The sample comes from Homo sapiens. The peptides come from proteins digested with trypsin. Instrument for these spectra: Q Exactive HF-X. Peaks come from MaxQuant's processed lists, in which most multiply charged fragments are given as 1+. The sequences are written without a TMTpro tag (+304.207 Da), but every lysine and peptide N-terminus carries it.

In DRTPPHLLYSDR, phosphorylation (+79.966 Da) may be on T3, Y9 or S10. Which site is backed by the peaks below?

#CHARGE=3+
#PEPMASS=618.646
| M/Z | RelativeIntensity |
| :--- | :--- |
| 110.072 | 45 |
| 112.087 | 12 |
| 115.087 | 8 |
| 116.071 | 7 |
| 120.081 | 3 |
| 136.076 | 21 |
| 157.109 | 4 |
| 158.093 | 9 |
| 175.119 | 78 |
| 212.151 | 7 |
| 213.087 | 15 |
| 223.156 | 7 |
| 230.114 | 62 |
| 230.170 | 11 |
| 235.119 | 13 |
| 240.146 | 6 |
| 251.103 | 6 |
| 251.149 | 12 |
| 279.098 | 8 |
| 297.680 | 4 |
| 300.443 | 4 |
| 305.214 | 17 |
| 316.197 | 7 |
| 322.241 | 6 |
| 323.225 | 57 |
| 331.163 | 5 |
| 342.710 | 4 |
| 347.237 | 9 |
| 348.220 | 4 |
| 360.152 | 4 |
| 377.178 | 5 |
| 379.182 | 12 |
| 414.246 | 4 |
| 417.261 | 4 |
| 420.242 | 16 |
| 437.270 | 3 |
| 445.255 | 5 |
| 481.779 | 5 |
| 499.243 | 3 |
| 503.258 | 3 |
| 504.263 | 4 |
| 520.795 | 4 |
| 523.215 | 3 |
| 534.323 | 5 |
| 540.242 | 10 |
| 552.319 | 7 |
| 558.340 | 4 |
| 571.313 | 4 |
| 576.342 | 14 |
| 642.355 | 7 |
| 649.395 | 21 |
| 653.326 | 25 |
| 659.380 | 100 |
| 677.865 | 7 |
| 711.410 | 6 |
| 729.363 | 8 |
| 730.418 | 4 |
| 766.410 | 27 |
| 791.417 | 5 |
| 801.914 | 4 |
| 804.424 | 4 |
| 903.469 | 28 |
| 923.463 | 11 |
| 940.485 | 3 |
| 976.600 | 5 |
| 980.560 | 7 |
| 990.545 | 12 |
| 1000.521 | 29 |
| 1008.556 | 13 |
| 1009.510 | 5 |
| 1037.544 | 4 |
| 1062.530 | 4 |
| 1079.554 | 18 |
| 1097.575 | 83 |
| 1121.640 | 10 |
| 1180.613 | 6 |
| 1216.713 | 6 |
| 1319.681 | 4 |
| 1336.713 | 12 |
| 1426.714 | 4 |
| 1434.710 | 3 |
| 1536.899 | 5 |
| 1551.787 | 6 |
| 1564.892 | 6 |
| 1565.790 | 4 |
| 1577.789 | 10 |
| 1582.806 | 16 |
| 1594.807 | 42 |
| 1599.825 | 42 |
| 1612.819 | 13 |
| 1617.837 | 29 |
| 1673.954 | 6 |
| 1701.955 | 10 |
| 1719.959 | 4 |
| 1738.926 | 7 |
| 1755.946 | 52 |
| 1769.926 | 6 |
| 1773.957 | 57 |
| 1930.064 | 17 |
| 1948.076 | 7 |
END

Localization to T3 is in line with y7+ at 903.469, y8+ at 1000.521 and y9+ at 1097.575; localization to Y9 is not. What is seen for y7+ at 903.469, y8+ at 1000.521 and y9+ at 1097.575 fits T3 and does not fit S10. Result: site T3, DRT(ph)PPHLLYSDR.

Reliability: 99%
Peak identities:
mz,ion
110.072,H immonium
112.087,R-NH3 immonium
136.076,Y immonium
157.109,y1-H2O+
158.093,y1-NH3+
175.119,y1+
223.156,int(HL-CO)
235.119,int(PH)
251.103,int(YS)
251.149,int(HL)
305.214,cleaved tag
360.152,y3-NH3+
377.178,y3+
379.182,b3++
420.242,b1+
445.255,int(PPHL)
523.215,y4-NH3+
540.242,y4+
552.319,b7-H3PO4++
558.340,int(PPHLL)
576.342,b2+
653.326,y5+
659.380,b3-H3PO4+
729.363,a3+
766.410,y6+
791.417,b11-H3PO4++
903.469,y7+
990.545,b6-H3PO4+
1000.521,y8+
1097.575,y9+
1180.613,y10-H3PO4+
1216.713,b8-H3PO4+
1336.713,y11-H3PO4+